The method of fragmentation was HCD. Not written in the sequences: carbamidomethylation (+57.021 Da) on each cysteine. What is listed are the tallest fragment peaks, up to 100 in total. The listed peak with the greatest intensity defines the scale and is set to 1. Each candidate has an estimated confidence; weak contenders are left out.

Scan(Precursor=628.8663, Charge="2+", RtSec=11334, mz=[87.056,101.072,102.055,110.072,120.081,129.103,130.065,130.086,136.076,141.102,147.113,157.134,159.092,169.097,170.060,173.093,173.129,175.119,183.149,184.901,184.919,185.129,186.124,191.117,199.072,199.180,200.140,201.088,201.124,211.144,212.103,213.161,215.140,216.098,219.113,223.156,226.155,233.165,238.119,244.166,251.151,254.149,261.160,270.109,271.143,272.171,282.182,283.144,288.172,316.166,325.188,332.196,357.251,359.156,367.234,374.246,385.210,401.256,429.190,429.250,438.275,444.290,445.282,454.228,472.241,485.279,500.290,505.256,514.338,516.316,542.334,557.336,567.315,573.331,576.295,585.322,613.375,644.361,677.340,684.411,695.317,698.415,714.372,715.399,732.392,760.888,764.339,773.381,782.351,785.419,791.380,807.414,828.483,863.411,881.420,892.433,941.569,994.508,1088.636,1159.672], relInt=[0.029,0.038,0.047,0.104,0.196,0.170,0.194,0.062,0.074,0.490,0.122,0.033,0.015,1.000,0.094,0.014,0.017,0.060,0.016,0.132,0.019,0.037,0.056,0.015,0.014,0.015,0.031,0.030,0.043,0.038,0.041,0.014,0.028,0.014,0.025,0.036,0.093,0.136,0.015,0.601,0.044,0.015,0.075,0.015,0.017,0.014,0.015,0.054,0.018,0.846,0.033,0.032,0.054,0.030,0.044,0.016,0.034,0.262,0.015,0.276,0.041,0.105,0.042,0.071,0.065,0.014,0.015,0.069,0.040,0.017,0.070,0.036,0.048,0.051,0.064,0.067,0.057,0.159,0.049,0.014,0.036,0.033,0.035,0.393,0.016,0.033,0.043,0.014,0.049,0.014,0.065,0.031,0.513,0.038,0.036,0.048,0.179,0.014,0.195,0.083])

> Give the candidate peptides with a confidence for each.
PAFILAAESLPK, probability 0.99

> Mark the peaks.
{"169.097": "b2", "316.166": "b3", "244.166": "y2", "828.483": "y8", "141.102": "a2", "715.399": "y7", "429.250": "b4", "401.256": "a4", "120.081": "immonium F", "1088.636": "y10", "941.569": "y9", "129.103": "y1-H2O", "644.361": "y6", "233.165": "int(FI-CO)", "147.113": "y1", "226.155": "y2-H2O", "1159.672": "y11", "261.160": "int(FI)", "542.334": "b5", "130.086": "y1-NH3", "613.375": "b6", "357.251": "y3", "573.331": "y5", "102.055": "immonium E", "201.124": "int(SL)", "445.282": "int(AFIL)", "514.338": "a5", "211.144": "int(LP)", "185.129": "int(LA)", "385.210": "int(LAAE)", "157.134": "int(LA-CO)", "332.196": "int(AFI)", "201.088": "int(AE)", "359.156": "int(AAES)", "219.113": "int(AF)", "288.172": "a3", "173.129": "int(SL-CO)", "374.246": "int(FIL)", "183.149": "int(LP-CO)", "191.117": "int(AF-CO)", "684.411": "b7", "173.093": "int(AE-CO)"}

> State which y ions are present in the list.
y1, y2, y3, y5, y6, y7, y8, y9, y10 and y11.

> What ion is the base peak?
m/z 169.097 corresponds to b2, i.e. the first 2 residues (PA), charge 1+.